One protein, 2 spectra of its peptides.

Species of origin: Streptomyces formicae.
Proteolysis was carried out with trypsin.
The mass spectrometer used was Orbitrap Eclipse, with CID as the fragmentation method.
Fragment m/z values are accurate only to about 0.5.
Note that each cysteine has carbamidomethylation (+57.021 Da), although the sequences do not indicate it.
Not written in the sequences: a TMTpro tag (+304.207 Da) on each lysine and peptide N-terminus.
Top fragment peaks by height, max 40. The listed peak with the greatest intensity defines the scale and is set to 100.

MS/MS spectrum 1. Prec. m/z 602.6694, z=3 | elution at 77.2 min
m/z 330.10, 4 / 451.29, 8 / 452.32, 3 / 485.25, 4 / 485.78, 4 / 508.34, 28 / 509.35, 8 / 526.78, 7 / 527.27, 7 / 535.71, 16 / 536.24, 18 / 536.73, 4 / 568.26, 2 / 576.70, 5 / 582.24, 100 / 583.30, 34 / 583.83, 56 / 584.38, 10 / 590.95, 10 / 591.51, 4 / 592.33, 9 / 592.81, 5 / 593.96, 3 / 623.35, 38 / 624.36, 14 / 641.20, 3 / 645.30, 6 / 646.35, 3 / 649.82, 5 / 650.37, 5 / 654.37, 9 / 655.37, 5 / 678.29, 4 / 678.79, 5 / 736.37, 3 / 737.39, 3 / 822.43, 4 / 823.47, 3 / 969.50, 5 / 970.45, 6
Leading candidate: DYAPAFTLDGK
Probability correct: 0.99
What each peak is: y1 451.29; y1 isotope 452.32; b6(2+) 485.25; y2 508.34; y2 isotope 509.35; b7-H2O(2+) 526.78; b7(2+) 536.24; b8(2+) 592.33; y3 623.35; y3 isotope 624.36; b9(2+) 649.82; b3 654.37; b3 isotope 655.37; y4 736.37; b5 822.43; b6 969.50

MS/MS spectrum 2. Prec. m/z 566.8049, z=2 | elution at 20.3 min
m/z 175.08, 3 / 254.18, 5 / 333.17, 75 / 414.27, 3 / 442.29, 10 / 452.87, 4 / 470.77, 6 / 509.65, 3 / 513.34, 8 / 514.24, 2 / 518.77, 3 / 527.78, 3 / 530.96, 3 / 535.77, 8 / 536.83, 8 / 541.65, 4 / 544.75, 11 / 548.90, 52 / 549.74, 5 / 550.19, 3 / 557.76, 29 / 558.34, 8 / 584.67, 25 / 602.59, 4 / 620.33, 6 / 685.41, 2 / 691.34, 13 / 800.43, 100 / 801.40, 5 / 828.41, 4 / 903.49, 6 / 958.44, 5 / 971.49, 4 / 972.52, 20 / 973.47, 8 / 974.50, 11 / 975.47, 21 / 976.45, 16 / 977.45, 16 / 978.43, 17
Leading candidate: HAATDGTR
Probability correct: 0.99
What each peak is: y1 175.08; y3 333.17; a1 414.27; b1 442.29; b2 513.34; b2 isotope 514.24; precursor-H2O(2+) 557.76; y6 620.33; b4 685.41; y7 691.34; b5 800.43; b5 isotope 801.40; b7 958.44

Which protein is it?
Tricorn protease homolog (KY5_2665c, A0A291Q885).

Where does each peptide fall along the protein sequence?
HAATDGTR (243-250), DYAPAFTLDGK (474-484).

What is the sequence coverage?
2% coverage, from 19 of 1075 residues.